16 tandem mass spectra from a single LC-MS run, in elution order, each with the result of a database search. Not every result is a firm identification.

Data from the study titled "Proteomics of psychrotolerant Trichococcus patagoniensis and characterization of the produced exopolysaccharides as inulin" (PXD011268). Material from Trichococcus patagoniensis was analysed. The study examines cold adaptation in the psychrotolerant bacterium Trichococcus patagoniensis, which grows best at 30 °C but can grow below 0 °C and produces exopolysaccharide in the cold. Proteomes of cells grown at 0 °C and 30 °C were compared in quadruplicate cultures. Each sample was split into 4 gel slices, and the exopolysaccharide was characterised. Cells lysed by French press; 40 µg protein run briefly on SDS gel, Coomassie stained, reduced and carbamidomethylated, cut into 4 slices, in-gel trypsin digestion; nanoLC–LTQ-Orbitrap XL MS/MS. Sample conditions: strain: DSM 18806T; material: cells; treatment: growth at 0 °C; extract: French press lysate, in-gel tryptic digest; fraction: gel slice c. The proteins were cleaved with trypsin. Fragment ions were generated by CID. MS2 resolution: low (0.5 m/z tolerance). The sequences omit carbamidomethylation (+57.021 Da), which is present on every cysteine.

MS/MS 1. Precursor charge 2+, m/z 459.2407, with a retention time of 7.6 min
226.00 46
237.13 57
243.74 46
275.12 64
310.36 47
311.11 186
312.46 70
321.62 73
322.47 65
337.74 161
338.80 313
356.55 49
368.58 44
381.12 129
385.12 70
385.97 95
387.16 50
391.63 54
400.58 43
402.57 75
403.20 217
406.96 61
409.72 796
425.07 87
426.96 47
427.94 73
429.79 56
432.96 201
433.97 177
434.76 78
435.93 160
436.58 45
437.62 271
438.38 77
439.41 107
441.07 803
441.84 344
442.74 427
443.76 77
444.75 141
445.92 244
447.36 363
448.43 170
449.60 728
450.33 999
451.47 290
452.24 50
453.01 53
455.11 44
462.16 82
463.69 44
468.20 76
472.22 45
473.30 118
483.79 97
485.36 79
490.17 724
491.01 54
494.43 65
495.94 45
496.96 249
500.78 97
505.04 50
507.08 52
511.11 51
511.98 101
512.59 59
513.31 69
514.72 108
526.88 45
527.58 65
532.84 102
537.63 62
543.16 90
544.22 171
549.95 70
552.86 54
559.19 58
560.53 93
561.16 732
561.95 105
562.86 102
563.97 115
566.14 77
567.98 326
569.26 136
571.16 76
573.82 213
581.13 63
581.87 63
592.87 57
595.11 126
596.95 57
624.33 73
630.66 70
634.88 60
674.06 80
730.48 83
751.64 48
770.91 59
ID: ENIASQQK
Match confidence: very likely, 85%
Bond coverage: 5 of 7
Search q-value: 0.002
Protein match: DEAD-box ATP-dependent RNA helicase CshB (cshB, A0A2T5ILC8)
Position in protein: 419-426
Species: Trichococcus patagoniensis
Fragment assignments: 226.00 is b2-H2O, 275.12 is y2, 337.74 is y6^2, 403.20 is y3, 450.33 is p-H2O^2, 472.22 is y4-H2O, 490.17 is y4, 491.01 is y4+i, 544.22 is y5-NH3, 561.16 is y5

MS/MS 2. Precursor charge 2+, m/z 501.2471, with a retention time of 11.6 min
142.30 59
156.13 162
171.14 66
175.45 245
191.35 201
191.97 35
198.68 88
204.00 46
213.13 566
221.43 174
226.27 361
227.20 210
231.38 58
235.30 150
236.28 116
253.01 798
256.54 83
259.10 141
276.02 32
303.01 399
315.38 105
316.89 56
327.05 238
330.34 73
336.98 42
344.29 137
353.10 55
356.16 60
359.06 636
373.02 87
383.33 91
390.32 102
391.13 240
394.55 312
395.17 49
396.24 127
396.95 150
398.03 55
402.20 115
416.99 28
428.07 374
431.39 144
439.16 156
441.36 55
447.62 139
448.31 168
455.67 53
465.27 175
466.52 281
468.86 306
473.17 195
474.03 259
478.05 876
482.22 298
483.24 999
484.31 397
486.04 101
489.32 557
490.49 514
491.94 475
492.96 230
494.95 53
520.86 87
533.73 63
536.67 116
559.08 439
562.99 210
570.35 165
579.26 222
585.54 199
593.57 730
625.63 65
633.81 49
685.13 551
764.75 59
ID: no peptide assigned

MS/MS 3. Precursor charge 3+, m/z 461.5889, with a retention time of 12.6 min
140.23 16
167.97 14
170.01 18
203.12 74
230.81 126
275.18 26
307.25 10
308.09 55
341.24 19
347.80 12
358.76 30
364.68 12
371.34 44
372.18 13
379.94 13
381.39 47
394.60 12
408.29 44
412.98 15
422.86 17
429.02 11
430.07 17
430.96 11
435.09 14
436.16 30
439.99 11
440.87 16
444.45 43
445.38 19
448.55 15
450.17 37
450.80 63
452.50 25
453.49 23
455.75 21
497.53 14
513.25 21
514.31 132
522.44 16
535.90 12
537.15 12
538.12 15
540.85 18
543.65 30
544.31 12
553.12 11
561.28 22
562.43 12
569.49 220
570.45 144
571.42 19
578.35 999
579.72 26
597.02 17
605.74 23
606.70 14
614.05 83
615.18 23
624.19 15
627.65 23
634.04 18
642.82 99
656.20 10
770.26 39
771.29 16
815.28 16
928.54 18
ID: QIIAAHYQVDPK
Match confidence: toss-up, 55%
Fragment assignments: 381.39 is y10^3, 408.29 is b4-H2O, 455.75 is p-H2O^3, 561.28 is b10-H2O^2, 569.49 is y5-NH3

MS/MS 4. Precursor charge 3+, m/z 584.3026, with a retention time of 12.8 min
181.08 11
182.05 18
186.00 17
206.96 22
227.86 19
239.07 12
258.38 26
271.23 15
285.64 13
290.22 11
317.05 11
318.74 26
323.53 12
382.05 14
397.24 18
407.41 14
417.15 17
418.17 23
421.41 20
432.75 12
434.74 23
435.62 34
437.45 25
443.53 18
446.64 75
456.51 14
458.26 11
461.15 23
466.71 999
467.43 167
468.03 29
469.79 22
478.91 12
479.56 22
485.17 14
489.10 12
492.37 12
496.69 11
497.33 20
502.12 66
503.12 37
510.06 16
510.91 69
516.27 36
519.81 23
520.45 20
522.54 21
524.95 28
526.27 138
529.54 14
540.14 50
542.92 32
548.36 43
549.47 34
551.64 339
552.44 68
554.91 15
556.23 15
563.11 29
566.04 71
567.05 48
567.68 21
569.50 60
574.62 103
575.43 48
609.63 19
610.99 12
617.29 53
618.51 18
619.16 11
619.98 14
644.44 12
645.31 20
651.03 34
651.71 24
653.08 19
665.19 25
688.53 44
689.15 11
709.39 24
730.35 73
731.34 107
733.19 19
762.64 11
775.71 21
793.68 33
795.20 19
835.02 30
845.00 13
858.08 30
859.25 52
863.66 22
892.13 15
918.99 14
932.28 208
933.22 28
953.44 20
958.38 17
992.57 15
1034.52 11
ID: no confident match

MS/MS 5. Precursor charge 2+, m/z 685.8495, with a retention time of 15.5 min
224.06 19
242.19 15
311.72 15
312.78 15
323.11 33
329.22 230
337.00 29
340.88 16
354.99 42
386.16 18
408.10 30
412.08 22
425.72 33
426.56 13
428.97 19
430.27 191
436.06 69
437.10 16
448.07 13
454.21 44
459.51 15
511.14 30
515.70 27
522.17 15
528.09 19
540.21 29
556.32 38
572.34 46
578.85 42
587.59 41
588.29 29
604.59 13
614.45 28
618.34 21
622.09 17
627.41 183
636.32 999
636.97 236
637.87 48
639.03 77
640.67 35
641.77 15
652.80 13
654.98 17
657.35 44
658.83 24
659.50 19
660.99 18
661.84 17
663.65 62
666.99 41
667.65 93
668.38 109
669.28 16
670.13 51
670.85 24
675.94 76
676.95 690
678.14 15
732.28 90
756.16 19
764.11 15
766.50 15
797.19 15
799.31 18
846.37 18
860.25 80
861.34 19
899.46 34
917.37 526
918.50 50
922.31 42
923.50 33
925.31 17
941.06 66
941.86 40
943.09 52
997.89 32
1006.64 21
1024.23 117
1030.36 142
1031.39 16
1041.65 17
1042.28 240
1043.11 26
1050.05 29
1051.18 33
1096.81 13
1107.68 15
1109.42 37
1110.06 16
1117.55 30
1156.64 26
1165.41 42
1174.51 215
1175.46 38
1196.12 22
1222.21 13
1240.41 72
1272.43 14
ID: none found

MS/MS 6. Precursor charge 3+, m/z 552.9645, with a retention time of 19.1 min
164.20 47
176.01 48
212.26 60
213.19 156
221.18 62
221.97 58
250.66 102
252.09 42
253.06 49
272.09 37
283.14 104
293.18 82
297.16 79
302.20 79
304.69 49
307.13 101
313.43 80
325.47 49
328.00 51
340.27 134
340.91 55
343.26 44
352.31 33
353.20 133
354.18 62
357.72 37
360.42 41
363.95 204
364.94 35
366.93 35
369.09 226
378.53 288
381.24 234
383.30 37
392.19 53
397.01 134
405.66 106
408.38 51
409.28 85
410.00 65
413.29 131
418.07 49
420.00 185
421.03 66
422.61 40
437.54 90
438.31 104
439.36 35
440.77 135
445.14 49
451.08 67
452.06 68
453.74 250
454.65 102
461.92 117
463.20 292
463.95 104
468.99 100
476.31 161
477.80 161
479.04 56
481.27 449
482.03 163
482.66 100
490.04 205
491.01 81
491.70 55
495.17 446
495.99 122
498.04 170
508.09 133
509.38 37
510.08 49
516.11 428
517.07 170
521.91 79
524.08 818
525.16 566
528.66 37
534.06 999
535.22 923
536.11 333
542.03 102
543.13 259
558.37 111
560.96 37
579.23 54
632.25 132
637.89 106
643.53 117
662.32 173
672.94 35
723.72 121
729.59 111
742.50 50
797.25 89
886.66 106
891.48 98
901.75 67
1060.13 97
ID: no confident match

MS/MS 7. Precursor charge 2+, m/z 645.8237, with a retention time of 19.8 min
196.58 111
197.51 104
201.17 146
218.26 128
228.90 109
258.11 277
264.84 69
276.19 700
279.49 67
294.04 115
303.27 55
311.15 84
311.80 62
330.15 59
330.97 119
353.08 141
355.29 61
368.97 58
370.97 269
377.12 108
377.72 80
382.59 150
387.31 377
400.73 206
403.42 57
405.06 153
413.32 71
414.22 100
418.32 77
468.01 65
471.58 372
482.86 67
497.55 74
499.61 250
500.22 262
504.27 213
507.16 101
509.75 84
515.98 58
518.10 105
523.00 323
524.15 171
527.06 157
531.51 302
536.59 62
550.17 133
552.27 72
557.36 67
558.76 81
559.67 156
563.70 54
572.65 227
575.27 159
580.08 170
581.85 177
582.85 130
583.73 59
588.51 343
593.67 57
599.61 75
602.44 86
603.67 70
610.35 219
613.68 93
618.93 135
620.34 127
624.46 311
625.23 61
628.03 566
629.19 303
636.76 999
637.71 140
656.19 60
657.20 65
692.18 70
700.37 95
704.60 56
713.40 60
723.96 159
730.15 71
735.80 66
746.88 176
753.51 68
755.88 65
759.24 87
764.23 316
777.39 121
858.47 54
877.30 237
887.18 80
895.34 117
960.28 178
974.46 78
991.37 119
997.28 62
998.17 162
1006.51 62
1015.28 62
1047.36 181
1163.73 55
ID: DIANITM(ox)GQSPK
Match confidence: very likely, 85%
Bond coverage: 7 of 11
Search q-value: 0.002
Protein match: Type I restriction enzyme S subunit (C8U37_10868, A0A2T5IL04)
Position in protein: 235-246
Species: Trichococcus patagoniensis
Fragment assignments: 228.90 is b2, 330.97 is y3, 382.59 is y7^2, 414.22 is b4, 527.06 is b5, 531.51 is y10^2, 588.51 is y11^2, 636.76 is p-H2O^2, 764.23 is y7, 877.30 is y8, 960.28 is b9, 991.37 is y9, 1047.36 is b10

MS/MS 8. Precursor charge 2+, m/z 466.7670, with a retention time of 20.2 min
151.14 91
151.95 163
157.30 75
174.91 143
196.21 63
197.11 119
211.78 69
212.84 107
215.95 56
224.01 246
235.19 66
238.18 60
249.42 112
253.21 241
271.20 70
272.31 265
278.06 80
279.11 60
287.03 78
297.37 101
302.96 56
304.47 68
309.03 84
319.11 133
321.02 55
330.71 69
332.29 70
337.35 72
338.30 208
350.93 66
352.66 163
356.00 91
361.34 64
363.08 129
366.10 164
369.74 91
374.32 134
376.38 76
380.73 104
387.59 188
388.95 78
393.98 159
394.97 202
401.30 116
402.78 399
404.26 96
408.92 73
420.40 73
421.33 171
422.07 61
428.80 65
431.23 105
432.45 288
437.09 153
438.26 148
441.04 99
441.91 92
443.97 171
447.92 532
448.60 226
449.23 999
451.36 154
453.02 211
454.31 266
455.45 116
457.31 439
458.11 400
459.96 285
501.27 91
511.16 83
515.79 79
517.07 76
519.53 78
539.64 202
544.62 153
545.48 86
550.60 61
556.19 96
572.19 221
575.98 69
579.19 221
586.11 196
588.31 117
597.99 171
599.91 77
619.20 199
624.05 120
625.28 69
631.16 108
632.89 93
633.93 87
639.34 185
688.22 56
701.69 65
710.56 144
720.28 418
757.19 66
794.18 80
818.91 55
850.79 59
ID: unknown

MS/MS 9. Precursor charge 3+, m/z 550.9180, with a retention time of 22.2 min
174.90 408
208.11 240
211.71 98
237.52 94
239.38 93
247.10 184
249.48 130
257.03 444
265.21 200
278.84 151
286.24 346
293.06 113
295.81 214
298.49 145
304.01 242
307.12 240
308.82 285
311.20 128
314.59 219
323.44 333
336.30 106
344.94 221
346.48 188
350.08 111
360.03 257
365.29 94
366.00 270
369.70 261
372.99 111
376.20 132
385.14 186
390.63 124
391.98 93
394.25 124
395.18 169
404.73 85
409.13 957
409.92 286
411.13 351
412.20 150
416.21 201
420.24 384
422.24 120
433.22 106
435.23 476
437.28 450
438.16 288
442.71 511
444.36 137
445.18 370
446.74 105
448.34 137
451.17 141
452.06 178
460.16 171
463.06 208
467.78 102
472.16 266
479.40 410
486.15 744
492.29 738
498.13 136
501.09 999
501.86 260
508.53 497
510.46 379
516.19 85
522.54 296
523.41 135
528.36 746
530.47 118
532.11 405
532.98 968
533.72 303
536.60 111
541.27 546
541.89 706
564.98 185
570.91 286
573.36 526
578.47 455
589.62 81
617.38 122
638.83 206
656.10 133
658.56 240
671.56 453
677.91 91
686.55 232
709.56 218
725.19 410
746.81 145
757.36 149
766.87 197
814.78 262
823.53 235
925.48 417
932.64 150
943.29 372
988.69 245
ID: unidentified

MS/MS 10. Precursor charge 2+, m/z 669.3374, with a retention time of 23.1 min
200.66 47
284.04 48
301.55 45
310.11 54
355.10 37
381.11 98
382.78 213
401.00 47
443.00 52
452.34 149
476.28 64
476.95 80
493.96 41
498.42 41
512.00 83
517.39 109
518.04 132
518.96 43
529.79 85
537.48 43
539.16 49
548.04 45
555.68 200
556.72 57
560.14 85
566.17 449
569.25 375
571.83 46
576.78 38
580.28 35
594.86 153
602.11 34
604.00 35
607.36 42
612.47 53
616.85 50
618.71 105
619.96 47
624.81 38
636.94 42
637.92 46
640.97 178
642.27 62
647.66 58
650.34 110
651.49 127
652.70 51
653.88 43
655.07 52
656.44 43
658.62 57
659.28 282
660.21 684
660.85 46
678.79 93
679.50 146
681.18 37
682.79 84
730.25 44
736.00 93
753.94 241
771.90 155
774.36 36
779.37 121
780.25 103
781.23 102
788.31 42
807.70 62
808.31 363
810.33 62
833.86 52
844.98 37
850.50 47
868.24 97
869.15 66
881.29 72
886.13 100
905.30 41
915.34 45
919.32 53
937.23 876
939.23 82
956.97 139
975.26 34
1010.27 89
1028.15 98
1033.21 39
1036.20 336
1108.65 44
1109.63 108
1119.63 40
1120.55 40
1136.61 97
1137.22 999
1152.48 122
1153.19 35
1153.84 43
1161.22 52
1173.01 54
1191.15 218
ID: none found

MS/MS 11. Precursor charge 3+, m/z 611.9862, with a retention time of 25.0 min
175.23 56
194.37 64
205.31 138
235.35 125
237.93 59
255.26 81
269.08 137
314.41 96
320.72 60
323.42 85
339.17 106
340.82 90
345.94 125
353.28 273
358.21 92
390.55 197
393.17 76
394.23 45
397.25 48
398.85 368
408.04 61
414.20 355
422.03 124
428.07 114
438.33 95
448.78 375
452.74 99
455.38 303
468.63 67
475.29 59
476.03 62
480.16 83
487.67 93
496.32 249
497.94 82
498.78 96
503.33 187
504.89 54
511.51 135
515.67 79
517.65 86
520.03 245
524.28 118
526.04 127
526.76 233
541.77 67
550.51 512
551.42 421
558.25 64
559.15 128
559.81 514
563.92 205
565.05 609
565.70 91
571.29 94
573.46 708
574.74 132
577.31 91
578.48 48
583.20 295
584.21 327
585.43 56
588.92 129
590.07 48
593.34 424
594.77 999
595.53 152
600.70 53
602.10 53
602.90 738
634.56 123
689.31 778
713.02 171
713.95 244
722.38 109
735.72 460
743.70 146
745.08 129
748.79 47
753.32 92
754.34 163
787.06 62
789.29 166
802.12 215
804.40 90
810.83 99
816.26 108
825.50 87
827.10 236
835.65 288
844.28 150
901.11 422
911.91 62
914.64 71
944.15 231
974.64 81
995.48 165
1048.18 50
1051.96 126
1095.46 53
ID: TKEQFAVNNLDVEAQK
Match confidence: likely, 70%
Fragment assignments: 353.28 is b6^2, 475.29 is y4, 515.67 is y9^2, 573.46 is b10^2, 600.70 is y11^2, 689.31 is y6, 745.08 is b13^2, 804.40 is b7

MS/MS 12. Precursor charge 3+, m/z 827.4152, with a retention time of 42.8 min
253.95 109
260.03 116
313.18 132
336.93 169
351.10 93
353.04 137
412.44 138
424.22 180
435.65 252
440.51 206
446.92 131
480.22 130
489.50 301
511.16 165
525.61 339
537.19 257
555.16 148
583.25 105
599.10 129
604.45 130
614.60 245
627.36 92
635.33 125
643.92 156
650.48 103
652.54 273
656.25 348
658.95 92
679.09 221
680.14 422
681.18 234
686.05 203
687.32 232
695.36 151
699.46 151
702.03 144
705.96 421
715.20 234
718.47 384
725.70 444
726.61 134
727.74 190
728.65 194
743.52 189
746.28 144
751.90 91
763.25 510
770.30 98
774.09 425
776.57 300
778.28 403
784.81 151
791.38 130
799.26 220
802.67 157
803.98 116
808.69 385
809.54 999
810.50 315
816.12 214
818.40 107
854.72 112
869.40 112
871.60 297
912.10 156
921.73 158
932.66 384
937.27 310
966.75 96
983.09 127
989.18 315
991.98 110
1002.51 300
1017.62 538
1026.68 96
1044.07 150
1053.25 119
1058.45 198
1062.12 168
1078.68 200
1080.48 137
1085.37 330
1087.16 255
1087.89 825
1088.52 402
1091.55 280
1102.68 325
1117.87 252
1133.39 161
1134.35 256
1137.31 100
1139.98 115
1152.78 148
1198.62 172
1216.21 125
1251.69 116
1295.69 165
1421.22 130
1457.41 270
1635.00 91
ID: unassigned

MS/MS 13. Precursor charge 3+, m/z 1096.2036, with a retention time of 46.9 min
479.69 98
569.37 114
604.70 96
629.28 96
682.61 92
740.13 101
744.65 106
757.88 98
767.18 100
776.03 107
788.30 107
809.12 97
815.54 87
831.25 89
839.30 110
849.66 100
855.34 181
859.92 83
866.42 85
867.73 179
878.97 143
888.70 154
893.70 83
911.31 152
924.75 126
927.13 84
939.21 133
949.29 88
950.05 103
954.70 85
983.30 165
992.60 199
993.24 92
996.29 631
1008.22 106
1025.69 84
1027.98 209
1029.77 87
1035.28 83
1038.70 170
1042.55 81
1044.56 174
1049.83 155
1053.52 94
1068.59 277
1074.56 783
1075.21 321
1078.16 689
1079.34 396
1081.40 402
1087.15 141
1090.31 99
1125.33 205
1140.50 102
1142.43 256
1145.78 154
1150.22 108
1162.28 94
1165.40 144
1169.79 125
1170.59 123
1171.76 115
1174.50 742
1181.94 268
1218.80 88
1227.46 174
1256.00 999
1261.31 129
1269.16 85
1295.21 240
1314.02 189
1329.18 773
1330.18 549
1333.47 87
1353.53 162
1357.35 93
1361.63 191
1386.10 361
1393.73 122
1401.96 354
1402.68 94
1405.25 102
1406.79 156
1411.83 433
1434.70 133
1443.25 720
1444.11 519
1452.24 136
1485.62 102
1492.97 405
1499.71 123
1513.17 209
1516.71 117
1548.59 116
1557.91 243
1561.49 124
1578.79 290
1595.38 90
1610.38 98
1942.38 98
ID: TAEVDIM(ox)YGEGISQVGEIIDM(ox)ASEKDIVNK
Match confidence: very likely, 90%
Bond coverage: 11 of 29
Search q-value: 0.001
Protein match: Protein RecA (recA, A0A2T5ILH1)
Position in protein: 259-288
Species: Trichococcus patagoniensis
Fragment assignments: 629.28 is b6, 839.30 is y15^2, 888.70 is y16^2, 939.21 is b8, 996.29 is b9 or y18^2, 1081.40 is y20^2, 1090.31 is p-H2O^3, 1125.33 is b10, 1142.43 is b21^2, 1174.50 is y22^2, 1256.00 is y23^2, 1329.18 is y24^2, 1386.10 is y25^2, 1443.25 is y26^2, 1492.97 is y27^2, 1557.91 is y28^2

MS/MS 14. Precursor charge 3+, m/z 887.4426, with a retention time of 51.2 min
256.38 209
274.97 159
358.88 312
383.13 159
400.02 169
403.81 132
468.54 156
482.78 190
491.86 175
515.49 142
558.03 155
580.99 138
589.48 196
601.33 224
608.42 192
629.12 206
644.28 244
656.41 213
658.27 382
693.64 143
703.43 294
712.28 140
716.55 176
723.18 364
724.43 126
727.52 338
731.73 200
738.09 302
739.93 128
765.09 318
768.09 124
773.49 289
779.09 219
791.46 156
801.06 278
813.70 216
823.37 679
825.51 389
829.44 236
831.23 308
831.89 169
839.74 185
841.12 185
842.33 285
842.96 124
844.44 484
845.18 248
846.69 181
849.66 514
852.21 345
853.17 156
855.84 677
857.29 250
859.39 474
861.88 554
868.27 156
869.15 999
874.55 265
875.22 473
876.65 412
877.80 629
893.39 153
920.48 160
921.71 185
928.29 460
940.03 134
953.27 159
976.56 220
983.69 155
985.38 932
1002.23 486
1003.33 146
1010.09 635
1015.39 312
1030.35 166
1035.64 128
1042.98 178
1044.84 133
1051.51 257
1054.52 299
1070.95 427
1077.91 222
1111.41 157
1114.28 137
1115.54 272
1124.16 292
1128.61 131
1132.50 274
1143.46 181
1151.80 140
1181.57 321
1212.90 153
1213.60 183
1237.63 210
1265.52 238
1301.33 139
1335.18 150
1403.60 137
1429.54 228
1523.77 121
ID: unknown

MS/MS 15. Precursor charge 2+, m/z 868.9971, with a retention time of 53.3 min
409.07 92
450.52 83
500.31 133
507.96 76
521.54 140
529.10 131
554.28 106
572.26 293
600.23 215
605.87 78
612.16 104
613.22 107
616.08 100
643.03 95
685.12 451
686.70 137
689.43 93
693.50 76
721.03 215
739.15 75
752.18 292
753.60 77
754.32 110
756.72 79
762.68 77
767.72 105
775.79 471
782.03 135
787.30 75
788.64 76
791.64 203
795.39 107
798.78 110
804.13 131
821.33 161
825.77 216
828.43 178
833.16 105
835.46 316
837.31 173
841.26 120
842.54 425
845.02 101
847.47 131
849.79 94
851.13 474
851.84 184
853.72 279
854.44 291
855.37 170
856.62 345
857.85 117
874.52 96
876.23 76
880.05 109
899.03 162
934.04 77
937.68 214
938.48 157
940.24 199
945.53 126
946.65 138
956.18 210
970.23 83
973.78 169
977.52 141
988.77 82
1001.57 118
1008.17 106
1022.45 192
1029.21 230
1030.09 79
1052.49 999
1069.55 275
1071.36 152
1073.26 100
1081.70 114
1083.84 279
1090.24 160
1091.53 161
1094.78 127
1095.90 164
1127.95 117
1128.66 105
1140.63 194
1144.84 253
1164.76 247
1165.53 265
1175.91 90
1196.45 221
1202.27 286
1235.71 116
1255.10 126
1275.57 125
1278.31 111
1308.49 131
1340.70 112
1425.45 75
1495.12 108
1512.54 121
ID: SHSFLLPLIDAIDPAK
Match confidence: toss-up, 40%
Fragment assignments: 554.28 is b5-H2O, 572.26 is b5, 685.12 is b6, 754.32 is a7, 756.72 is y14^2, 842.54 is y8, 1052.49 is y10, 1165.53 is y11

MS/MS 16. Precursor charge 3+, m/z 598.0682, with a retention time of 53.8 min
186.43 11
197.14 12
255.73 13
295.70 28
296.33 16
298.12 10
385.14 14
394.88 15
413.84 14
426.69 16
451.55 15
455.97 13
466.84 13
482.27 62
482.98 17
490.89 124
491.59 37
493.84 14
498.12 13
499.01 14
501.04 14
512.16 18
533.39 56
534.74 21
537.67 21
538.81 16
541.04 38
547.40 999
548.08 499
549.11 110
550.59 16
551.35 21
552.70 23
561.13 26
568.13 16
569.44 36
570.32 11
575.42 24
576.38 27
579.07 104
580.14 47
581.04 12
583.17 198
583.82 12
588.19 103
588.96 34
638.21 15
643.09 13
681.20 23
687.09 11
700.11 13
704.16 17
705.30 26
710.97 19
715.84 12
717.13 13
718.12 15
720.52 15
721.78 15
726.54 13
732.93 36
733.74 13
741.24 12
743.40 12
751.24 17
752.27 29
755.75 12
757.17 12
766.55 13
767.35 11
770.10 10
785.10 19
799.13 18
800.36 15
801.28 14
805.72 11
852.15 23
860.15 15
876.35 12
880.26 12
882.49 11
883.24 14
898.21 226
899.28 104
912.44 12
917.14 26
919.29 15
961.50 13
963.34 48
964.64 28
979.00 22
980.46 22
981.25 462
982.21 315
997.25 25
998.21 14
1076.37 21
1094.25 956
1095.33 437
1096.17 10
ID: unknown